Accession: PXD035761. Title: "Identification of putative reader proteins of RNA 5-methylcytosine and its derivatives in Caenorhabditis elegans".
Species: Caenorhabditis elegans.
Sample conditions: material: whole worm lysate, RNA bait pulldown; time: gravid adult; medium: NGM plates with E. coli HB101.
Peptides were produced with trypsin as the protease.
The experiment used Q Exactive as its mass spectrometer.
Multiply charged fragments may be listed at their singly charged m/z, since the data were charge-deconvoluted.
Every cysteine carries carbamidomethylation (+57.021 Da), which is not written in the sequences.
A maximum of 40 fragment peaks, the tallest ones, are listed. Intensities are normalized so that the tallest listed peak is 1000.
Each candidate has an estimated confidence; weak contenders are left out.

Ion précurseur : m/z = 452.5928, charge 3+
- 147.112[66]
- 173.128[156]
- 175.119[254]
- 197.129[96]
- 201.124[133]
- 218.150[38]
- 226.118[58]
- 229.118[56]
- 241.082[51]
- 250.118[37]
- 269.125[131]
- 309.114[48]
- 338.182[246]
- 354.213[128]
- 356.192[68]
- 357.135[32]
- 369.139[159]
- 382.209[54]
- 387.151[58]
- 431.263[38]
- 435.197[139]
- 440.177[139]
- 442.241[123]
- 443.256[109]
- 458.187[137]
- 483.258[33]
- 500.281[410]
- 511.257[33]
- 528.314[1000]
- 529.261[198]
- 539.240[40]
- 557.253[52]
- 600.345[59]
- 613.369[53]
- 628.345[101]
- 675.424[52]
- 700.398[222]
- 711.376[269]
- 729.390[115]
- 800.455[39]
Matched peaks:
| m/z | ion |
|---|---|
| 147.11 | y1 +K |
| 431.26 | y5 |
| 528.31 | y6 +P |
| 600.35 | y13^2 |
| 442.24 | b4 |
| 628.35 | b6 +SV |
| 729.39 | b7 +T |
| 511.26 | b5-H2O |
| 711.38 | b7-H2O |
| 356.19 | b7-H2O^2 |
| 483.26 | b10-NH3^2 |
| 269.13 | int. PGGG |
| 382.21 | int. PGGGL |
Best hit: RIGDSVTVPGGGLK
Estimated probability: 0.99
Modifications: none | Molecular formula: C58H102N18O19 | Error: -0.2 ppm | Share of listed intensity explained: 40% | Bond coverage: 7 of 13 | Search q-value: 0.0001 | Residues whose order the peaks leave open: I2-D4, S5-V6, G10-L13